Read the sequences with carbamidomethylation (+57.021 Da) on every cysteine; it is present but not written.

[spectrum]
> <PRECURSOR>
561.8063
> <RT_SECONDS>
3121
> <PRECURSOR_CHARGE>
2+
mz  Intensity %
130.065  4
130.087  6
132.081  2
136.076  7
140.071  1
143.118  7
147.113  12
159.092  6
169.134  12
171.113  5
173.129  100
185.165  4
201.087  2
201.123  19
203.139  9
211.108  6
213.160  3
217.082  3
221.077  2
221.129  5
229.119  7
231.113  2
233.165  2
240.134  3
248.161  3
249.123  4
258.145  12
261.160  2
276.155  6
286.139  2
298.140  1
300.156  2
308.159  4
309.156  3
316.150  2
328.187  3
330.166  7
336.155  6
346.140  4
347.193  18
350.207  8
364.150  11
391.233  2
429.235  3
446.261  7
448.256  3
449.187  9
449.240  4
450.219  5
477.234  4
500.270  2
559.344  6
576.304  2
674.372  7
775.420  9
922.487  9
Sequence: SLFTDLVAEK (99%)
Modified residues: none
Elemental formula: C51H83N11O17
Theoretical neutral mass: 1121.5968 Da
Error: +1.1 ppm
Share of listed intensity explained: 74%
Cleavages seen: 8 of 9
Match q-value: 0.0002
From protein: Alpha-2-macroglobulin (A2M, F6RI47)
Residues: 72-81
Precursor neutral mass: 1121.598 Da
Order taken from the database: S1-L2
Peak identities:
y1: 147.113
y2: 276.155
y3: 347.193
y4: 446.261
y5: 559.344
y6: 674.372
y7: 775.420
y8: 922.487
b2: 201.123
b4: 449.240
y1-NH3: 130.087
y2-H2O: 258.145
y3-NH3: 330.166
y4-NH3: 429.235
a2: 173.129
int VA-CO: 143.118
int VA: 171.113
int LV-CO: 185.165
int AE: 201.087
int LV: 213.160
int TD: 217.082
int FT-CO: 221.129
int DL: 229.119
int FT-H2O: 231.113
int LF-CO: 233.165
int FT: 249.123
int LF: 261.160
int VAE: 300.156
int DLV: 328.187
int FTD-H2O: 346.140
int FTD: 364.150
int LFTD: 477.234

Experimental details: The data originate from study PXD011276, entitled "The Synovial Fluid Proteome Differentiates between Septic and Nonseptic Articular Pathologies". Species of origin: Equus caballus. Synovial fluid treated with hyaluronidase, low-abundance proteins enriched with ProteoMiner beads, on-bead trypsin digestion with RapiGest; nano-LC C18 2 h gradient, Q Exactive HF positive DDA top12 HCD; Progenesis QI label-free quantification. Conditions of this sample: material: synovial fluid; health: osteoarthritis; extract: ProteoMiner low-abundance protein enrichment, on-bead tryptic digest. Digestion enzyme: trypsin.